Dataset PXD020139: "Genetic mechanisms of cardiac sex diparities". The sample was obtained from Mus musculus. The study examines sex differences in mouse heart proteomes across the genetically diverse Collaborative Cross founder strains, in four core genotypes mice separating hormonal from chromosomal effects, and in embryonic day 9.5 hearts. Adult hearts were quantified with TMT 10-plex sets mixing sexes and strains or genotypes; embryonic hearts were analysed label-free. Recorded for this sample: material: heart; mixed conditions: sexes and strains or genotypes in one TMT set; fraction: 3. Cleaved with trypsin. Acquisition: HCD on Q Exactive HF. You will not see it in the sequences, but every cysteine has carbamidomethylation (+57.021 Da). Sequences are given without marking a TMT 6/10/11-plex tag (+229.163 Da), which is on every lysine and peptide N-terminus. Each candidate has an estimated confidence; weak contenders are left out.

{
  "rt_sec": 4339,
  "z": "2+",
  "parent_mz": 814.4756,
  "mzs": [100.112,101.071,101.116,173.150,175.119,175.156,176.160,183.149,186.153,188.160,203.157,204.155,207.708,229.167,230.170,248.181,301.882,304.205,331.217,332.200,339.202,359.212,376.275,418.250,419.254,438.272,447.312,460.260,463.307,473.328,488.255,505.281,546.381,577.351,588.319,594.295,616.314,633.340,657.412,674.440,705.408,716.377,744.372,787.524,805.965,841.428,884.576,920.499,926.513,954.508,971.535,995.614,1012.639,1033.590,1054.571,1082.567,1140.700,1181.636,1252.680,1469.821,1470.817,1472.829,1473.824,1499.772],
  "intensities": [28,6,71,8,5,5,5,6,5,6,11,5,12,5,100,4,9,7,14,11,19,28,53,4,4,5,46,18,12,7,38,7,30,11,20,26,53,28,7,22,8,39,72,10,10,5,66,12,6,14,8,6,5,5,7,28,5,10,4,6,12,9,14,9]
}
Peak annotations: y1 = 376.28 | y2 = 447.31 | y3 = 546.38 | y4 = 674.44 | y5 = 787.52 | y6 = 884.58 | y7 = 1012.64 | y8 = 1140.70 | b1 = 359.21 | b2 = 488.26 | b3 = 616.31 | b4 = 744.37 | b5 = 841.43 | b6 = 954.51 | b7 = 1082.57 | b8 = 1181.64 | b9 = 1252.68 | y4-NH3 = 657.41 | y7-NH3 = 995.61 | a1 = 331.22 | a2 = 460.26 | a3 = 588.32 | a4 = 716.38 | a6 = 926.51 | a7 = 1054.57 | parent-NH3^2 = 805.97 | QPL internal = 339.20 | PLQV internal = 438.27 | immonium Q = 101.07 | cleaved tag = 230.17
Possible sequences: {"EEQQPLQVAK": 0.99}
PTMs: only the fixed ones; Theoretical neutral mass: 1626.9347 Da; Error: +1.2 ppm; Share of listed intensity explained: 66%; Backbone bonds with an ion: 9 of 9; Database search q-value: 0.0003; Protein: Synaptopodin-2 (Synpo2, Q91YE8); Position in protein: 26-35; Species: Mus musculus